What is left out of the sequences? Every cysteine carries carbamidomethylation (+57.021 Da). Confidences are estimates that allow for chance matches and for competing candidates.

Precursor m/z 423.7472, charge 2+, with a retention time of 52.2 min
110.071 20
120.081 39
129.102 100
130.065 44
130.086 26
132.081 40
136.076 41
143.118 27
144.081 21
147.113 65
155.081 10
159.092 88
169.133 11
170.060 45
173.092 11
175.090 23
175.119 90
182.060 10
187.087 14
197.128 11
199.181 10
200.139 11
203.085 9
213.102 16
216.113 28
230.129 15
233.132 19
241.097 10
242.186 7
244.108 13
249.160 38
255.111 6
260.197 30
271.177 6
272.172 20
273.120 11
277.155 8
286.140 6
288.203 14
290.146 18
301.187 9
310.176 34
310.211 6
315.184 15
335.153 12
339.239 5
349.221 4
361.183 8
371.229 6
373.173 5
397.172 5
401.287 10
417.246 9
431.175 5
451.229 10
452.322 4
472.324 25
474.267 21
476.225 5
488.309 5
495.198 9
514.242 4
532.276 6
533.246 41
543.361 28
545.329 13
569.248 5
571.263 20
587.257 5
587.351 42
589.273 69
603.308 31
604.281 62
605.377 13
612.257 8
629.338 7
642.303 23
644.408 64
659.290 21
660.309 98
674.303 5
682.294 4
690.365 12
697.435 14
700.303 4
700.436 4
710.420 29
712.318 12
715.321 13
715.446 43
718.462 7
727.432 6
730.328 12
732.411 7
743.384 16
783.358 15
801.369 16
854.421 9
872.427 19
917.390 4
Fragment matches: 175.119 y1 +R; 288.203 y2 +L; 401.287 y3 +I; 472.324 y4 +A; 543.361 y5 +A; 644.408 y6 +T; 715.446 y7 +A; 203.085 b2 +MA; 271.177 y2-NH3; 697.435 y7-H2O; 349.221 y7-H2O(2+); 175.090 a2
Likeliest peptide: MATAAILR [about even, 60%]; MATAALLR [less likely, 35%]
Precursor neutral mass: 845.480 Da

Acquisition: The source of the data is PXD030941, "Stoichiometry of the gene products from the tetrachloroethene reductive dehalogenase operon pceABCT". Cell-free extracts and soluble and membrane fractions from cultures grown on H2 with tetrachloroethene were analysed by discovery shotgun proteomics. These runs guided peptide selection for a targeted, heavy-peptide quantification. For digestion, trypsin was used. Instrument used: Orbitrap Exploris 480.